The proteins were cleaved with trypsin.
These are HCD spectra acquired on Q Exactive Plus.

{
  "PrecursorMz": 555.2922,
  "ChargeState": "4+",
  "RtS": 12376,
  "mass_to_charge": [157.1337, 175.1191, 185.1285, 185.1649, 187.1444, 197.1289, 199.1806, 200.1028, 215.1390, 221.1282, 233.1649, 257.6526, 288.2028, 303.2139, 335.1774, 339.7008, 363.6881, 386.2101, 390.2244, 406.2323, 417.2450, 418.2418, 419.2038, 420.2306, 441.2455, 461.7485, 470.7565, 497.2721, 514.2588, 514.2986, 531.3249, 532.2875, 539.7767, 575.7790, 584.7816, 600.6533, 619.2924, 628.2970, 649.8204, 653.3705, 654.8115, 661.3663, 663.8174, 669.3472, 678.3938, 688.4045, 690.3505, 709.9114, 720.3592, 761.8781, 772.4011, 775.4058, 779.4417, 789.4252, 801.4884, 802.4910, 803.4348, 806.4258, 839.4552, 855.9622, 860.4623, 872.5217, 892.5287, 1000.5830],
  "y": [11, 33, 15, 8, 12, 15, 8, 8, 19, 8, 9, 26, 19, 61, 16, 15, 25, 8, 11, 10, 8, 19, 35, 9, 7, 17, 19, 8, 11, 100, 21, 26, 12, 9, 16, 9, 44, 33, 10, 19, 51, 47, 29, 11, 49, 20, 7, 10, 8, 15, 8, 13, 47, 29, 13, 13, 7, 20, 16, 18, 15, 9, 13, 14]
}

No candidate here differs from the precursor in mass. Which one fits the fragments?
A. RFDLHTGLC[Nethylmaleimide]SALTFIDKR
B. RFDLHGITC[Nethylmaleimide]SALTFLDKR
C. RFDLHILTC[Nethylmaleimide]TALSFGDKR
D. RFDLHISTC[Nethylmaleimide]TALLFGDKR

Answer: B (RFDLHGITC[Nethylmaleimide]SALTFLDKR). b and y ions matched in the spectrum: 21 for A, 25 for B, 9 for C and 9 for D.

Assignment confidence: confident
Peak identities:
514.30 y4-NH3
303.21 y2
654.81 b11-H2O++
678.39 y5
661.37 y5-NH3
779.44 y6
619.29 b10-H2O++
419.20 b3
628.30 b10++
175.12 y1
663.82 b11++
257.65 y4-NH3++
532.29 b4
363.69 b6++
531.32 y4
215.14 IT internal
470.76 b8++
418.24 y3
461.75 b8-H2O++
335.18 b5++
839.46 b7
584.78 b9++
185.13 AL internal
339.70 y5++
197.13 IT-H2O internal
761.88 b13-H2O++
892.53 y7
775.41 y13++
187.14 IT-CO internal
157.13 AL-CO internal
514.26 b13+++
390.22 y6++
669.35 b5
420.23 b7++
600.65 y15+++
575.78 b9-H2O++
720.36 b12++
690.35 y11++
Probably co-isolated: VKIEAFLAQFPELR [z=3] - y2 288.20, y3 417.25, b6 688.40, y6 789.43, b7 801.49, y7 860.46, b8 872.52, b9 1000.58